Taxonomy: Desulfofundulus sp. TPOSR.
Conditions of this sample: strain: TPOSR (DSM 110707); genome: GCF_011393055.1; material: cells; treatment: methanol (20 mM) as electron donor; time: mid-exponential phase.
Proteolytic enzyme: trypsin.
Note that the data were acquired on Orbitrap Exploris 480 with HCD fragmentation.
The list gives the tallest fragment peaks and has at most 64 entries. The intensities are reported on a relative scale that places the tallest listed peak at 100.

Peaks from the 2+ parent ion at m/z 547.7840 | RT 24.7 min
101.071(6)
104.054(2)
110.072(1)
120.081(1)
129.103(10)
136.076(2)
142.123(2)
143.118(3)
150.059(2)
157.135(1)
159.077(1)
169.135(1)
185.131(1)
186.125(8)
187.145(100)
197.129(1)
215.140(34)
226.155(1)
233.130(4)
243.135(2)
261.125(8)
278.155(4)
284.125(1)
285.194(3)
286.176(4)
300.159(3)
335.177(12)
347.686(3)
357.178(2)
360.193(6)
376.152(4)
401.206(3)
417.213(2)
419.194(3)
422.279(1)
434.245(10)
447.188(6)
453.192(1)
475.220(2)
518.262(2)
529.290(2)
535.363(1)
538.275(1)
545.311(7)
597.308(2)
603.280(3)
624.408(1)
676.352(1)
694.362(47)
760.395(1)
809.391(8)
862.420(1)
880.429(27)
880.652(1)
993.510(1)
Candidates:
* TLADPYVGKM (confidence 99%)
Elemental formula: C49H79N11O15S | Neutral mass: 1093.553 Da
Matched peaks:
104.05 → immonium M
136.08 → immonium Y
150.06 → y1
157.14 → int LA-CO
185.13 → int LA
186.13 → int GK
187.15 → a2
197.13 → b2-H2O
215.14 → b2
261.13 → y2-NH3
278.16 → y2
284.13 → int ADP
285.19 → int VGK
286.18 → b3
300.16 → int LAD
335.18 → y3
347.69 → y6 2+
360.19 → int PYV
376.15 → int DPY
401.21 → b4
417.21 → int PYVG
434.25 → y4
447.19 → int ADPY
475.22 → int DPYV
545.31 → int PYVGK
597.31 → y5
694.36 → y6
760.40 → b7
809.39 → y7
862.42 → y8-H2O
880.43 → y8
993.51 → y9